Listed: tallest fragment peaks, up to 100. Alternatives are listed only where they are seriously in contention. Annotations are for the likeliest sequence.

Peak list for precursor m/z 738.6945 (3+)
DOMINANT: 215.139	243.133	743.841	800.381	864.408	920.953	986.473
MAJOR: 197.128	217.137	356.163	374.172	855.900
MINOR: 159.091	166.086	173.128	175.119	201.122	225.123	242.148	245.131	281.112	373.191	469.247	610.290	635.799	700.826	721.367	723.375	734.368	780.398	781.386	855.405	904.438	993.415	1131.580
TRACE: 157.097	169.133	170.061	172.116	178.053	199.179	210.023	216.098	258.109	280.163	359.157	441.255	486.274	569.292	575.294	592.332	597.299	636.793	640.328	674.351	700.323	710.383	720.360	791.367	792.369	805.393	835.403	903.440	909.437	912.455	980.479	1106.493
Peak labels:
m/z 175.119: y1
m/z 592.332: y4
m/z 721.367: y5
m/z 635.799: y9^2
m/z 700.323: y10^2
m/z 743.841: y11^2
m/z 800.381: y12^2
m/z 864.408: y13^2
m/z 920.953: y14^2
m/z 986.473: y15^2
m/z 243.133: b2
m/z 374.172: b3
m/z 993.415: y7-17
m/z 1106.493: y8-17
m/z 791.367: y12-18^2
m/z 855.405: y13-18^2
m/z 855.900: y13-17^2
m/z 225.123: b2-18
m/z 356.163: b3-18
m/z 469.247: b4-18
m/z 597.299: b5-18
m/z 710.383: b6-18
m/z 215.139: a2
m/z 173.128: int LS-28
m/z 201.122: int LS
m/z 217.137: int LM-28
m/z 242.148: int LQ
m/z 245.131: int LM
m/z 373.191: int MLQ
m/z 486.274: int LMLQ
m/z 700.826: y10^2 iso1
Matches:
* ELMLQLSEFLC(cam)EEFRNR, 99%
Modifications: carbamidomethylation on C11
Molecular formula: C96H152N26O30S2
Theoretical neutral mass: 2213.0609 Da
Precursor mass error: +0.3 ppm
Bonds covered: 10 of 16
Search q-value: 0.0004
Protein match: Carboxypeptidase N catalytic chain (CPN1, P15169)
Location: 94-110
Species: Homo sapiens
Precursor neutral mass: 2213.062 Da
Stretches of unproven order: E1-L2, F9-E12, F14-N16

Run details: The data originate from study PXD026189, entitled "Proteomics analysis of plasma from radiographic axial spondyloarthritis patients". In terms of species, the sample is from Homo sapiens. The sample: material: depleted plasma; time: baseline; treatment: none (pre-treatment); clinical group: axial spondyloarthritis, non-responder. Proteolysis: trypsin. These spectra were measured on Q Exactive HF.